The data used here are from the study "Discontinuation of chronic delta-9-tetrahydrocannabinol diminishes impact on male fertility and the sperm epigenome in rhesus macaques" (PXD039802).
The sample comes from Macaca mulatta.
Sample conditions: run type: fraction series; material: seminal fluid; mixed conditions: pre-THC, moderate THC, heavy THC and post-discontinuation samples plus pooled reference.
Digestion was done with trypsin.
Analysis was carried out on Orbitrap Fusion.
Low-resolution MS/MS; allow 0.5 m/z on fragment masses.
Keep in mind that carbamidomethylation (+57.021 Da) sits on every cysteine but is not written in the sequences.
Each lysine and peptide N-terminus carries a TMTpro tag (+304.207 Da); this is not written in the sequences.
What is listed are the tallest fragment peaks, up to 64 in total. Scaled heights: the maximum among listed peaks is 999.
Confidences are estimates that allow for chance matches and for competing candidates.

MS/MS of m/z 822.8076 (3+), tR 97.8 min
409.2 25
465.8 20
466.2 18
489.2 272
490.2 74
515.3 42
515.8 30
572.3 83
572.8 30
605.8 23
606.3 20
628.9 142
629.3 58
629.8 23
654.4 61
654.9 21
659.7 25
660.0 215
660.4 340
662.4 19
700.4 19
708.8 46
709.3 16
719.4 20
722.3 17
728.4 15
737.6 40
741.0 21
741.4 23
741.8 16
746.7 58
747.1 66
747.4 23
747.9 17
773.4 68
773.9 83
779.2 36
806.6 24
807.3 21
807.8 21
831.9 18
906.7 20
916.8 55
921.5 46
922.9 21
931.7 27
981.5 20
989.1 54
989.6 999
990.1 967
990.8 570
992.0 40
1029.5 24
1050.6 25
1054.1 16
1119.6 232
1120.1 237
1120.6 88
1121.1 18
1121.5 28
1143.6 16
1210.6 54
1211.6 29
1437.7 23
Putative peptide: HLYVLVNLCEKPYPL (prob. 0.99)
Modified residues: only the fixed ones; Monoisotopic mass: 2465.4002 Da; Precursor mass error: +0.3 ppm; Bonds covered: 9 of 14; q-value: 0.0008; Source protein: Legumain (LGMN, G7MZ11); Position in protein: 404-418; Precursor neutral mass: 2465.401 Da; Order not shown by the fragments: H1-V4, P12-Y13, P14-L15
Assignments:
409.2 25 b4++
465.8 20 b5++
466.2 18 ?
489.2 272 y4+
490.2 74 y4+ iso1
515.3 42 b6++
515.8 30 ?
572.3 83 b7++
572.8 30 ?
605.8 23 y7++
606.3 20 ?
628.9 142 b8++
629.3 58 ?
629.8 23 ?
654.4 61 ?
654.9 21 ?
659.7 25 ?
660.0 215 ?
660.4 340 b11+++
662.4 19 ?
700.4 19 ?
708.8 46 b9++
709.3 16 ?
719.4 20 ?
722.3 17 ?
728.4 15 ?
737.6 40 ?
741.0 21 ?
741.4 23 ?
741.8 16 ?
746.7 58 ?
747.1 66 ?
747.4 23 ?
747.9 17 ?
773.4 68 ?
773.9 83 b10++
779.2 36 ?
806.6 24 ?
807.3 21 ?
807.8 21 ?
831.9 18 ?
906.7 20 ?
916.8 55 ?
921.5 46 y5+
922.9 21 ?
931.7 27 ?
981.5 20 ?
989.1 54 ?
989.6 999 b11++
990.1 967 ?
990.8 570 ?
992.0 40 ?
1029.5 24 ?
1050.6 25 y6+
1054.1 16 ?
1119.6 232 ?
1120.1 237 b13++
1120.6 88 ?
1121.1 18 ?
1121.5 28 ?
1143.6 16 b7+
1210.6 54 y7+
1211.6 29 y7+ iso1
1437.7 23 y9+